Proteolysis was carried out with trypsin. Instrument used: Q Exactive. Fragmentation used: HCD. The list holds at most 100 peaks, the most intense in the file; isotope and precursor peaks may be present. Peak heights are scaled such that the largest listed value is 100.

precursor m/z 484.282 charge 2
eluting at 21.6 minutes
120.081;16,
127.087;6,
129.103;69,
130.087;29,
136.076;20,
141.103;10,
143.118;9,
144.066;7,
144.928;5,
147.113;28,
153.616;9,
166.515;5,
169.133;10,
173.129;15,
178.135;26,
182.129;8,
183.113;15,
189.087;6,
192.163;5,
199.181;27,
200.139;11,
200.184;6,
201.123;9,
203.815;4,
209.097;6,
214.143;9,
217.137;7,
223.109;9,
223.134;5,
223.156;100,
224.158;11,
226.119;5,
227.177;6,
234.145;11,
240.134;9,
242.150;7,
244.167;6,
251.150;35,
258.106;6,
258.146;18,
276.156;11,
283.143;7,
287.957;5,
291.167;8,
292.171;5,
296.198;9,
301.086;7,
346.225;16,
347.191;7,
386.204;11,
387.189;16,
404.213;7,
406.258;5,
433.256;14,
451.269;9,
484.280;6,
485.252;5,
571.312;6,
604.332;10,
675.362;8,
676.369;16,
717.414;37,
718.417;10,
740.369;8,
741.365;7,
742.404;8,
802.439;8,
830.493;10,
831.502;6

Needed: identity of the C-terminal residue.
Lysine, written K.

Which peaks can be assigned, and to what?
223.156 a2 | 129.103 y1-H2O | 717.414 y6 | 251.150 b2 | 130.087 y1-NH3 | 147.113 y1 | 199.181 int. IL-CO | 258.146 y2-H2O | 346.225 b3-H2O | 387.189 y3-NH3 | 183.113 int. LS-H2O | 173.129 int. LS-CO | 433.256 b4-H2O | 224.158 a2 isotope | 386.204 y3-H2O | 276.156 y2 | 604.332 y5 | 718.417 y6 isotope | 830.493 y7 | 451.269 b4 | 201.123 int. LS | 404.213 y3 | 242.150 int. IQ | 200.184 int. IL-CO isotope | 227.177 int. IL | 831.502 y7 isotope | 484.280 parent++

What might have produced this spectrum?
HILSIQEK
Confidence: 0.99

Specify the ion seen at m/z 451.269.
The peak at m/z 451.269 is b4: the first 4 residues (HILS), charge 1+.